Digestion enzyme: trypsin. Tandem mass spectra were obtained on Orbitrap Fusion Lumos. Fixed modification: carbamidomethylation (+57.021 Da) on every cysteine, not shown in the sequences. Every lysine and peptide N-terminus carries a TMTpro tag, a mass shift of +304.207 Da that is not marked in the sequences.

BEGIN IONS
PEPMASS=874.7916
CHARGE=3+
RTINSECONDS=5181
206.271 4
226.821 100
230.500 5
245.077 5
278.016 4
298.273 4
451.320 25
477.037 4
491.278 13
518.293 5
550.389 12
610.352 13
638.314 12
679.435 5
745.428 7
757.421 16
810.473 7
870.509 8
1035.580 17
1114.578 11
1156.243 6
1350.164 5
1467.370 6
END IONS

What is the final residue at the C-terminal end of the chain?
Lysine [K].

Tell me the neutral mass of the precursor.
The m/z less the proton mass (1.00728), all multiplied by 3, is 2621.353 Da.

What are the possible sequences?
GTFFLDEIGDTSPQMQ(deam)VK [very high]

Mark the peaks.
451.320 (y1), 1035.580 (y6), 757.421 (b4), 610.352 (b3), 550.389 (y2), 1114.578 (b7), 870.509 (b5), 810.473 (y4), 679.435 (y3), 518.293 (y6 2+), 245.077 (int DE)

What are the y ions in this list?
y1, y2, y3, y4 and y6.

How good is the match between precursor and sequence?
Referenced to the computed m/z of 874.7921, the error is -0.5 ppm.

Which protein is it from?
Nitrogen fixation specific regulatory protein NifA (nifA, Q6MRD2), residues 312 to 329.

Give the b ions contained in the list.
b3, b4, b5 and b7.